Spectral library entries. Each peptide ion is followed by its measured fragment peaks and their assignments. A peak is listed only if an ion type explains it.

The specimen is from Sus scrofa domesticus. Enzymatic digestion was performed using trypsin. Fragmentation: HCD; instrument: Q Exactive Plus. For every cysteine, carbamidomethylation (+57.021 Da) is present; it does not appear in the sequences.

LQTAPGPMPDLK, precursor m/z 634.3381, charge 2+
[
129.102/16.8 = y1-H2O
147.113/6.6 = y1
225.123/14.2 = b2-NH3
242.149/45.1 = b2
260.196/11.8 = y2
325.187/23.1 = b3-H2O
326.170/8.7 = b3-NH3
343.197/21.3 = b3
396.223/6.5 = b4-H2O
427.724/6.8 = y8^2+
472.274/21.2 = y4
595.253/15.8 = internal-PGPMPD
647.353/11.4 = b7-H2O
700.365/11.9 = y6
757.387/12.3 = y7
854.442/100.0 = y8
925.477/10.5 = y9
1026.525/27.0 = y10
]
Conf.: confident, 99%